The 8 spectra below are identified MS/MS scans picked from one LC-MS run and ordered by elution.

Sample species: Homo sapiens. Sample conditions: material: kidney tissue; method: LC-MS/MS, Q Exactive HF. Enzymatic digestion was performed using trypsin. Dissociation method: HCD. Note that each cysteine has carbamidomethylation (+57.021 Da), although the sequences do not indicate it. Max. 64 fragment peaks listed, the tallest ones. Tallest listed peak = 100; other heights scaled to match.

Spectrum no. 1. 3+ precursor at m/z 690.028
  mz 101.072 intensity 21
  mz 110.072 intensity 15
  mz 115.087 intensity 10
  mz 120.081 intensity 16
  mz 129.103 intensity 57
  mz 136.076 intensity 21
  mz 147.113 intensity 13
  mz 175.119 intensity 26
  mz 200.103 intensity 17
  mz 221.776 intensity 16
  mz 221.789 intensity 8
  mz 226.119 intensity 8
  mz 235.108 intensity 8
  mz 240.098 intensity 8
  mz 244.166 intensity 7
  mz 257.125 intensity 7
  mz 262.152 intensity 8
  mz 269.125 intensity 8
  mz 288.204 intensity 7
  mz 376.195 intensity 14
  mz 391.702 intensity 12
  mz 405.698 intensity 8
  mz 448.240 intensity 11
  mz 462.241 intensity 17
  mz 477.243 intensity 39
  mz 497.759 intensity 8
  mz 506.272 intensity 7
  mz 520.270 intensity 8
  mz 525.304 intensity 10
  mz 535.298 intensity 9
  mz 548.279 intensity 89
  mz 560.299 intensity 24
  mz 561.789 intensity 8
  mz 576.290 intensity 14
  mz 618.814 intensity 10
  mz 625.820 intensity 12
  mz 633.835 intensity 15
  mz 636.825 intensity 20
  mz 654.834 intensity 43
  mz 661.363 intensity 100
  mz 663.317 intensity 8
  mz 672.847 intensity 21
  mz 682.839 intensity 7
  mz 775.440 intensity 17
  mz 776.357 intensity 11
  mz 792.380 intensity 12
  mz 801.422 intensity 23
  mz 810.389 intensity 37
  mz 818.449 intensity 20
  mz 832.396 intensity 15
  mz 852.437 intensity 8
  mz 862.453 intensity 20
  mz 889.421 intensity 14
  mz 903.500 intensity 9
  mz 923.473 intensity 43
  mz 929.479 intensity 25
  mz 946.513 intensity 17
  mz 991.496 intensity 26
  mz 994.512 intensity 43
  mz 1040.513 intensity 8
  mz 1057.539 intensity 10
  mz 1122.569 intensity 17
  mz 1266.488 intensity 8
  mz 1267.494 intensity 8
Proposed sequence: APAHAQSFLAQQR(+0.98)LATNSR (almost certain, 99%)
Fragment annotation:
  661.363 y6
  548.279 y5
  923.473 b9
  994.512 b10
  477.243 y4
  810.389 b8
  175.119 y1
  929.479 y8-17
  801.422 y7-17
  101.072 immonium Q
  818.449 y7
  1122.569 b11
  946.513 y8
  462.241 b9^2+
  200.103 internal-AQ
  120.081 immonium F
  110.072 immonium H
  376.195 y3
  576.290 b6
  792.380 b8-18
  625.820 b12^2+
  1057.539 y9-17
  497.759 b10^2+
  405.698 b8^2+
  561.789 b11^2+
  235.108 internal-SF
  663.317 b7
  262.152 y2
  257.125 internal-QQ

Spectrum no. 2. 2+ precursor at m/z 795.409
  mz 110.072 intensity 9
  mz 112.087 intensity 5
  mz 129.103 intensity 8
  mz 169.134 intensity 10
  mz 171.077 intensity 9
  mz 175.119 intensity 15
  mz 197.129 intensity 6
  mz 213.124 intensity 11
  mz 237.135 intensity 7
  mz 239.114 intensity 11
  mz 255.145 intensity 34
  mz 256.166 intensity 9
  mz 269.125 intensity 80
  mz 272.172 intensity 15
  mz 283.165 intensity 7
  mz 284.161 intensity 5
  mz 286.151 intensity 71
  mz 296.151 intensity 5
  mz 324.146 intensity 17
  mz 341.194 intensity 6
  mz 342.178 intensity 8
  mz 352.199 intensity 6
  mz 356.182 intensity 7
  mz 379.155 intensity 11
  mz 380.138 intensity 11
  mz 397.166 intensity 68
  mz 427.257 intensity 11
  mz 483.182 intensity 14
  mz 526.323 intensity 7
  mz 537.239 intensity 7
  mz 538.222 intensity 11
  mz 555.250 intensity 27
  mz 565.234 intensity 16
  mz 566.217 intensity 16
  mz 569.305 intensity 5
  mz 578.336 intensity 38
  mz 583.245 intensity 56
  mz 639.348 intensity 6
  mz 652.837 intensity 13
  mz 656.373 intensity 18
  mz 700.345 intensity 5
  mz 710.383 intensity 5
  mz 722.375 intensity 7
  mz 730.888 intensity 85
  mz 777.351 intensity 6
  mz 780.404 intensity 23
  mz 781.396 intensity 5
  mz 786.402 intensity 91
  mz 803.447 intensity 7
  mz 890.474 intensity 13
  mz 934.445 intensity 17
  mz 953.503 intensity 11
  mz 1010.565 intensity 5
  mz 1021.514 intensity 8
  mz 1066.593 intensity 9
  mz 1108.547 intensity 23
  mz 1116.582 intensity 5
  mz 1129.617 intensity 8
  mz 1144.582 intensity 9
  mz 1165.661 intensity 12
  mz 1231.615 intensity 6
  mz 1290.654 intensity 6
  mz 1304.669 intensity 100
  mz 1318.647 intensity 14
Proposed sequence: ERPVSMSFPLSSPR (almost certain, 99%)
Fragment annotation:
  1304.669 y12
  786.402 precursor-18^2+
  730.888 y13^2+
  269.125 b2-17
  286.151 b2
  255.145 y2-17
  1108.547 y10
  656.373 y6
  934.445 b8
  175.119 y1
  272.172 y2
  1318.647 b12
  652.837 y12^2+
  890.474 y8
  169.134 internal-PV-28
  1144.582 b10
  342.178 y3-17
  1021.514 y9
  722.375 y13-17^2+
  803.447 y7
  197.129 internal-PV
  1231.615 b11
  1290.654 a12
  639.348 y6-17
  341.194 y3-18
  569.305 b5
  284.161 internal-PVS
  700.345 b6
  112.087 immonium R-17
  1116.582 a10

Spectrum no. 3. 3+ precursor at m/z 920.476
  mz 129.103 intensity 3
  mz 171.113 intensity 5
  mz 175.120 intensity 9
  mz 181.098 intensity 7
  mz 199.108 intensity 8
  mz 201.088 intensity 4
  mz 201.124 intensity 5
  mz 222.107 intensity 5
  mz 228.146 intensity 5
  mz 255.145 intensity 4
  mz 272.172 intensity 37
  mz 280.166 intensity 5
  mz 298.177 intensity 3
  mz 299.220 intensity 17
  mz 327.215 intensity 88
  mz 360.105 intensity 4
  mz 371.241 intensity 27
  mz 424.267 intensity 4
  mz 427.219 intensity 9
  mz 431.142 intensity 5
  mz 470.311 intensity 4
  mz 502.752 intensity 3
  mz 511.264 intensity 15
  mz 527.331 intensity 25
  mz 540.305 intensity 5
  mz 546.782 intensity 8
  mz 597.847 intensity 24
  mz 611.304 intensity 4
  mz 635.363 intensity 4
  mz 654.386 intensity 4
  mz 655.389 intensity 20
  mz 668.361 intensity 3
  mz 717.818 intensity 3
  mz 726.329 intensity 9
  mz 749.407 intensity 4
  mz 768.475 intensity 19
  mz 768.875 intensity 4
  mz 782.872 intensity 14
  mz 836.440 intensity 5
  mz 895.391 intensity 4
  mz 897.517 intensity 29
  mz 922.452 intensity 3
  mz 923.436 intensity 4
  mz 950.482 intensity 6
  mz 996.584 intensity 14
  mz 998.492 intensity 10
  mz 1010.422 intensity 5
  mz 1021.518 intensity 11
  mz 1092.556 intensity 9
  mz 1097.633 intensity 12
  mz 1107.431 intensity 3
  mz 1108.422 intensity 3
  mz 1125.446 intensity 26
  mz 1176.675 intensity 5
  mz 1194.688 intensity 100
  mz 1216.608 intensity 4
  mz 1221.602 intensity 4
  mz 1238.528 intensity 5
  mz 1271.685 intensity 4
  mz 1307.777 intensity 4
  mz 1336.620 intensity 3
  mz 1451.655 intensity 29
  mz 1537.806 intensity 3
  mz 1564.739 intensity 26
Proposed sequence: RAVPPNNSNAAEDDLPTVELQGVVPR as its M+1 isotope (highly likely, 90%)
Fragment annotation:
  1194.688 y11
  327.215 b3
  272.172 y2
  897.517 y8
  1451.655 b14
  371.241 y3
  1564.739 b15
  527.331 y5
  597.847 y11^2+
  655.389 y6
  768.475 y7
  299.220 a3
  511.264 b10^2+
  782.872 b15^2+
  996.584 y9
  1097.633 y10
  1021.518 b10
  175.120 y1
  726.329 b14^2+
  1092.556 b11
  427.219 internal-DLPT
  199.108 internal-PT
  546.782 b11^2+
  181.098 internal-PT-18
  950.482 b9
  1176.675 y11-18
  280.166 internal-PTV-18
  171.113 internal-AV
  540.305 internal-PTVEL
  431.142 internal-AEDD
  836.440 b8
  228.146 b2
  201.124 internal-TV
  611.304 b12^2+
  1216.608 y23^2+
  201.088 internal-AE
  635.363 b6
  1221.602 b12
  470.311 y4
  1307.777 y12
  654.386 y12^2+
  749.407 b7
  360.105 internal-EDD
  255.145 y2-17
  424.267 b4
  922.452 b18-18^2+
  1336.620 b13
  298.177 internal-PTV
  502.752 b10-17^2+
  668.361 internal-PTVELQ
  717.818 b14-17^2+

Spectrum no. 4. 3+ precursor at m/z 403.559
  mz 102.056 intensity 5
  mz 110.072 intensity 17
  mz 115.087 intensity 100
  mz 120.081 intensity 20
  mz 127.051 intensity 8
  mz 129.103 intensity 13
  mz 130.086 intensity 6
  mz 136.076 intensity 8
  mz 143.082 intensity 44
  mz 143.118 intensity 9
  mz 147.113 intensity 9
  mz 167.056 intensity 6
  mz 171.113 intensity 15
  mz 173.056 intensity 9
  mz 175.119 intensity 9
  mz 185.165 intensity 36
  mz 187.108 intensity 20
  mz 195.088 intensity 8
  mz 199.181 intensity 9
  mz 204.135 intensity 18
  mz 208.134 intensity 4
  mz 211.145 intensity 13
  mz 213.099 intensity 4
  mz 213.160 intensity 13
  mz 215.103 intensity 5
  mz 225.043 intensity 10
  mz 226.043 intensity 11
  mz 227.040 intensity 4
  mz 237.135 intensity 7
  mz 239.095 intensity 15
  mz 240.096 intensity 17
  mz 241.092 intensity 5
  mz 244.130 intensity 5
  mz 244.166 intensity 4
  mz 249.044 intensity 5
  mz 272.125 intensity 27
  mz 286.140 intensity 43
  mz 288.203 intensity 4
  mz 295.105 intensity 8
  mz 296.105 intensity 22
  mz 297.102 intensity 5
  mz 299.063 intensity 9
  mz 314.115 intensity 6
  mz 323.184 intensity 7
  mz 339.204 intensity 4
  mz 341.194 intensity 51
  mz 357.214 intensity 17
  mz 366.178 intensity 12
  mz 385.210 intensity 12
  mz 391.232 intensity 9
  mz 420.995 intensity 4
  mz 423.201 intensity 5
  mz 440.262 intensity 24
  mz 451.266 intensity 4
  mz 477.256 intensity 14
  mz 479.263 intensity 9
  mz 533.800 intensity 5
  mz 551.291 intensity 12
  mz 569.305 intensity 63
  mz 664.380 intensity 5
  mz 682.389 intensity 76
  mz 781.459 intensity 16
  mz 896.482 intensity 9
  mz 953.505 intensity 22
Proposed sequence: (+43.01)-VLGDVIEVHGK (almost certain, 99%)
Fragment annotation:
  115.087 a1
  682.389 y6
  569.305 y5
  341.194 y3
  143.082 b1
  286.140 internal-LGD
  185.165 internal-VI-28
  272.125 internal-GDV
  440.262 y4
  953.505 y9
  187.108 y2-17
  204.135 y2
  110.072 immonium H
  781.459 y7
  171.113 internal-LG
  477.256 y9^2+
  213.160 internal-VI
  129.103 y1-18
  551.291 y5-18
  385.210 internal-LGDV
  366.178 internal-EVH
  143.118 internal-LG-28
  391.232 y7^2+
  173.056 internal-GD
  479.263 internal-IEVH
  896.482 y8
  147.113 y1
  195.088 internal-HG
  237.135 internal-VH
  323.184 y3-18
  130.086 y1-17
  533.800 y10^2+
  102.056 immonium E
  423.201 internal-EVHG
  664.380 y6-18
  215.103 internal-DV

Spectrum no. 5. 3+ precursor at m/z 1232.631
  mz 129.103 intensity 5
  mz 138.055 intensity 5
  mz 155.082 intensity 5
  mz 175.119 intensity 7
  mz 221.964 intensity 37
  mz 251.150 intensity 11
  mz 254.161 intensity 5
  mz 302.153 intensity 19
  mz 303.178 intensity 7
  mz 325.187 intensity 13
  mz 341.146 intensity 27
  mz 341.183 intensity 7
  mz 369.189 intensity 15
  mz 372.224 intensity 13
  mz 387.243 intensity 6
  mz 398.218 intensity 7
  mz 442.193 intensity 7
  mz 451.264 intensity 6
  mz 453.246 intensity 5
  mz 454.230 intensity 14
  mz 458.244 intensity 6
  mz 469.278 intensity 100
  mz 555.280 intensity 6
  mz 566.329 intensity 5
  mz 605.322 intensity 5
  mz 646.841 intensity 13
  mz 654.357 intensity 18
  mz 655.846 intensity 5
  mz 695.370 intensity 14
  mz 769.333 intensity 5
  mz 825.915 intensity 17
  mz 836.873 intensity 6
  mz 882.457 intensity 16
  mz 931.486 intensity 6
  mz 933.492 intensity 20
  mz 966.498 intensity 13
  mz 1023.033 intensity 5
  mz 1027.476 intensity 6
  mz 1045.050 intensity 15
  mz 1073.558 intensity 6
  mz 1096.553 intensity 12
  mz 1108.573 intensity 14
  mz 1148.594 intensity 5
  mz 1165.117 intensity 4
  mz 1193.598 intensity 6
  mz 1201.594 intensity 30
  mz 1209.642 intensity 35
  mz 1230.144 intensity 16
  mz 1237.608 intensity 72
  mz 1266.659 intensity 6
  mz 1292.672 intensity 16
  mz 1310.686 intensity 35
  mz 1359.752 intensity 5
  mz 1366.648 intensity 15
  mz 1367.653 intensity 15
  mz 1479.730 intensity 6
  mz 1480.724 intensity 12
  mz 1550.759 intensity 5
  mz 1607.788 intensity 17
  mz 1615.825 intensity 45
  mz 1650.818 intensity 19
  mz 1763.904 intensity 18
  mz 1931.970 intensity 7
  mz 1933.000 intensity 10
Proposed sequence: RPDQIHSVYITPGADLPVQGALEPLEEDGQPPGAK as its M+1 isotope (highly likely, 90%)
Fragment annotation:
  469.278 y5
  1237.608 y12
  1209.642 b10
  1310.686 b11
  341.146 internal-PDQ
  933.492 b8
  1650.818 b15
  654.357 y7
  1763.904 b16
  1607.788 y16
  825.915 b15^2+
  1292.672 b11-18
  882.457 b16^2+
  369.189 b3
  1366.648 y13
  1367.653 y13 13C
  1108.573 b21^2+
  695.370 b12-18^2+
  454.230 internal-PDQI
  646.841 b11-18^2+
  372.224 y4
  966.498 y19^2+
  325.187 internal-PVQ
  1096.553 b9
  1480.724 y14 13C
  251.150 internal-IH
  1931.970 y19
  1479.730 y14
  1027.476 y10
  458.244 b8-18^2+
  605.322 b10^2+
  655.846 b11^2+
  566.329 internal-PVQGAL
  453.246 internal-PVQGA
  1550.759 y15
  155.082 internal-PG
  129.103 y1-18
  1023.033 y20^2+
  254.161 b2
  1165.117 b22^2+

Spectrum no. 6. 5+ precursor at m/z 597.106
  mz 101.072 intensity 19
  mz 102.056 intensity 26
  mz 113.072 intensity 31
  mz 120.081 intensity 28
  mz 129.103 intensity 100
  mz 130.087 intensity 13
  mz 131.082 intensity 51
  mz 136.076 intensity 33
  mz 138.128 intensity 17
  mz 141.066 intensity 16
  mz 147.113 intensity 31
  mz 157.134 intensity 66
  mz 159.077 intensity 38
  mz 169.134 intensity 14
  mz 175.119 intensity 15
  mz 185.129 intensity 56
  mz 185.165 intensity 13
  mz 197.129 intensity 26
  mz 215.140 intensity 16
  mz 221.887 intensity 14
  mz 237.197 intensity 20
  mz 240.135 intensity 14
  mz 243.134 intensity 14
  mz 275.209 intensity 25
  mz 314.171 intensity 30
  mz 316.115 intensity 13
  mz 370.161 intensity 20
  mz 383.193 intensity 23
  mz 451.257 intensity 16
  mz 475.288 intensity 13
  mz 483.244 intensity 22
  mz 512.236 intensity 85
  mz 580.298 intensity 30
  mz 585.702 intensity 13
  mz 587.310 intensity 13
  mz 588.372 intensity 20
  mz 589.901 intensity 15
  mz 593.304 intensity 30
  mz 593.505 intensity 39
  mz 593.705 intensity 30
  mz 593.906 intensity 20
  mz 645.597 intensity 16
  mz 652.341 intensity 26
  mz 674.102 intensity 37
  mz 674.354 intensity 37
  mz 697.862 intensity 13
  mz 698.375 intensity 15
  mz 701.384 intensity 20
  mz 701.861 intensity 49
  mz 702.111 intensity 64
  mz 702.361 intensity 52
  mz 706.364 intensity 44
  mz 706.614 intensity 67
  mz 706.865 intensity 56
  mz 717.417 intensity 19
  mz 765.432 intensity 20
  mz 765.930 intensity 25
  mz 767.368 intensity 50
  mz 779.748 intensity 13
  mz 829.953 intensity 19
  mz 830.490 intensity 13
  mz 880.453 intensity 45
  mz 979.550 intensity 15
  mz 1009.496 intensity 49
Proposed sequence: GTEDELDKYSEALKDAQEKLELAEKK as its M+1 isotope (highly likely, 90%)
Fragment annotation:
  129.103 y1-18
  131.082 a2
  593.505 precursor-17^5+
  159.077 b2
  136.076 immonium Y
  147.113 y1
  314.171 internal-EAL
  593.304 precursor-18^5+
  593.705 precursor-17^5+ 13C
  102.056 immonium E
  765.930 y13^2+ 13C
  275.209 y2
  765.432 y13^2+
  701.384 y12^2+
  593.906 precursor-17^5+ 13C2
  588.372 y5
  101.072 immonium Q
  717.417 y6
  141.066 b2-18
  698.375 y18^3+
  475.288 y4
  130.087 y1-17

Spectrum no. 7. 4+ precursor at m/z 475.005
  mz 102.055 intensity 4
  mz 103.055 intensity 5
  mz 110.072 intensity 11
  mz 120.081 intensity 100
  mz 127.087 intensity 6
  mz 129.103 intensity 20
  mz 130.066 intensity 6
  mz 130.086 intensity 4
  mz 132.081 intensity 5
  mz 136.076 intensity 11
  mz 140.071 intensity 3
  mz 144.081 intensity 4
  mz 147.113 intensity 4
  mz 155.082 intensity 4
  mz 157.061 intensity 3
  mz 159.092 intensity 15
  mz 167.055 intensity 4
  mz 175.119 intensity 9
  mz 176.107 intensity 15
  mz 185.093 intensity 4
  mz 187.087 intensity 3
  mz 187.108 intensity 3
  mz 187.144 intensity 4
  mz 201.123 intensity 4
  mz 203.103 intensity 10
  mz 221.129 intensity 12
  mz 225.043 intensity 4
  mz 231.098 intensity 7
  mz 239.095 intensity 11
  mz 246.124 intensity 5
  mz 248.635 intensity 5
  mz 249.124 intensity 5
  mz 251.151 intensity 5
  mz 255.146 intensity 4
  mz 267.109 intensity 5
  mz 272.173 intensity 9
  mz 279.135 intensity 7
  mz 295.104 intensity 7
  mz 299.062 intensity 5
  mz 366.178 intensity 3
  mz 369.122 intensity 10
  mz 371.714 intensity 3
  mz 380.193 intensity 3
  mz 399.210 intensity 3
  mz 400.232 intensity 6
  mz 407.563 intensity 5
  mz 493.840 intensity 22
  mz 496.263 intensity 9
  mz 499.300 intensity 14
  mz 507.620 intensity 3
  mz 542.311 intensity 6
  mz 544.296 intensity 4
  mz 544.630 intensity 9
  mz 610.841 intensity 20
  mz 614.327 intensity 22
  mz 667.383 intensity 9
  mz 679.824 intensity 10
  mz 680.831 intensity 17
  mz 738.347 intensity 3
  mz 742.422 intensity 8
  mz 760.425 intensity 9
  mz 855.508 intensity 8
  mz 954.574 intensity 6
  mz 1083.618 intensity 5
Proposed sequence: FTEWLHEVLKDVQPR (almost certain, 99%)
Fragment annotation:
  120.081 immonium F
  614.327 y5
  610.841 y10^2+
  159.092 immonium W
  499.300 y4
  221.129 a2
  110.072 immonium H
  203.103 internal-TE-28
  667.383 y11^2+
  760.425 y12^2+
  175.119 y1
  272.173 y2
  742.422 y6
  855.508 y7
  231.098 internal-TE
  400.232 y3
  954.574 y8
  542.311 y9^2+
  1083.618 y9
  407.563 y10^3+
  267.109 internal-HE
  251.151 internal-LH
  249.124 b2
  255.146 y2-17
  102.055 immonium E
  380.193 internal-LHE
  366.178 internal-HEV
  371.714 y6^2+

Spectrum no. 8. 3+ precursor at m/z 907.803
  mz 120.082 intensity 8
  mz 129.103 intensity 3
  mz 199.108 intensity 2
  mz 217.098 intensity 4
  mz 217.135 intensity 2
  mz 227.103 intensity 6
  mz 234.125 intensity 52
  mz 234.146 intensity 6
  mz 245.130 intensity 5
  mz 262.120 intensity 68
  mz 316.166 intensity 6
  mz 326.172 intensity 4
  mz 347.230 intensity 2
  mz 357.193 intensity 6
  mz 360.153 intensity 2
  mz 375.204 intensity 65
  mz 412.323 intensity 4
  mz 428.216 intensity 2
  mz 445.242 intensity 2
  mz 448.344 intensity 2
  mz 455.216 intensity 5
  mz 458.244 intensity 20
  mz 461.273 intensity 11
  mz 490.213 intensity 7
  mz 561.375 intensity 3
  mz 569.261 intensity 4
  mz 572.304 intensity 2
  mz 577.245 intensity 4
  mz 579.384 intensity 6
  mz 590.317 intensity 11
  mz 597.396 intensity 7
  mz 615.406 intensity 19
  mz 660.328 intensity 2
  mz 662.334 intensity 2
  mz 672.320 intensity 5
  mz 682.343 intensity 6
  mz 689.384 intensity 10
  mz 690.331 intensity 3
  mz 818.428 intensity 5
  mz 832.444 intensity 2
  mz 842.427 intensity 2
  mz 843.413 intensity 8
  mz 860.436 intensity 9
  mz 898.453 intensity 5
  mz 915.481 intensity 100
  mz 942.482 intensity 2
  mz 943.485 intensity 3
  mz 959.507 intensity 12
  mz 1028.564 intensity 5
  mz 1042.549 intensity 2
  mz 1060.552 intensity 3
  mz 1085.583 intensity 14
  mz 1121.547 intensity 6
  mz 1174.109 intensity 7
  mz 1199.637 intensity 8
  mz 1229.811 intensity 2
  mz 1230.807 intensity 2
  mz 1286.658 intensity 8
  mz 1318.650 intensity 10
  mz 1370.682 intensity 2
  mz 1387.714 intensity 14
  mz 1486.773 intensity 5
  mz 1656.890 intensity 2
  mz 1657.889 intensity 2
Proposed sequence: NFIPFMNSLGLVTSNGLPEVENLSK as its M+1 isotope (highly likely, 90%)
Fragment annotation:
  915.481 y8
  262.120 b2
  375.204 b3
  234.125 a2
  458.244 y8^2+
  1085.583 y10
  1387.714 y13
  590.317 y5
  461.273 y4
  689.384 y6
  120.082 immonium F
  1286.658 y12
  1199.637 y11
  490.213 internal-PFMN
  234.146 y2
  227.103 internal-PE
  682.343 internal-PEVENL
  357.193 b3-18
  1121.547 b10
  1486.773 y14
  818.428 y7
  245.130 internal-PF
  1028.564 y9
  455.216 internal-PEVE
  898.453 y8-17
  569.261 internal-PEVEN
  326.172 internal-PEV
  577.245 internal-PFMNS
  690.331 internal-PFMNSL
  129.103 y1-18
  1042.549 y20-18^2+
  1370.682 y13-17
  217.135 internal-PF-28
  360.153 internal-TSNG
  572.304 y5-18
  1657.889 y16 13C
  199.108 internal-PE-28
  1656.890 y16
  347.230 y3